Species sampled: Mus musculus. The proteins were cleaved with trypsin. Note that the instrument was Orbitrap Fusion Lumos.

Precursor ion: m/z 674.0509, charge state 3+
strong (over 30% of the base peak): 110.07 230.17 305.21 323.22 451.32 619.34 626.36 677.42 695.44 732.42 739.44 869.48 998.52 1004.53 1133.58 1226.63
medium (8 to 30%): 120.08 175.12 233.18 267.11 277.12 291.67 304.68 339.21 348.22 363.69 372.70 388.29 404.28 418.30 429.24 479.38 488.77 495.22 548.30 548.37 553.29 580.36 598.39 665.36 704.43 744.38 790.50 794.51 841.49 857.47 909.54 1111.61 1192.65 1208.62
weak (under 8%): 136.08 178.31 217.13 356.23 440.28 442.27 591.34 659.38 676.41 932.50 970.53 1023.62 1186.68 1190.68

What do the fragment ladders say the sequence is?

Precursor (3+) at m/z 674.0509: neutral mass 2019.131 Da.

y series | from C-terminus | start H2O + H+ (19.018):
y1 451.32: +432.30 = K(+304.21)
y2 598.39: +147.07 = F
y3 695.44: +97.05 = P
y4 794.51: +99.07 = V
y5 909.54: +115.03 = D
MH+ minus the last y ion: 1110.60 = unidentified residues

b ladder as read from the N-terminus, with a proton (1.007) as the base:
b2 548.30: +547.29 = a gap that fits D + Q, or E + N, or G + W, after taking off the terminal +304.21 (order open)
b3 619.34: +71.04 = A
b4 732.42: +113.08 = L/I
b5 869.48: +137.06 = H
b6 998.52: +129.04 = E
b7 1111.61: +113.09 = L/I
b8 1226.63: +115.02 = D

From these steps alone: {547.29}ALHELDVPFK(+304.21). I and L are not distinguished.

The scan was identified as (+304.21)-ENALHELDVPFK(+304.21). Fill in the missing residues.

The gap of 547.29 is (+304.21)-EN, calculated 547.293.
Whole peptide: calculated 2019.129 Da, measured 2019.131.

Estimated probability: 99%
Assignments: 110.07 imm(H); 120.08 imm(F); 267.11 internal-HE; 305.21 intact tag; 348.22 y3++; 451.32 y1+; 495.22 internal-HELD; 548.30 b2+; 591.34 a3+; 598.39 y2+; 619.34 b3+; 695.44 y3+; 704.43 a4+; 732.42 b4+; 794.51 y4+; 841.49 a5+; 869.48 b5+; 909.54 y5+; 970.53 a6+; 998.52 b6+; 1111.61 b7+; 1208.62 b8-H2O+; 1226.63 b8+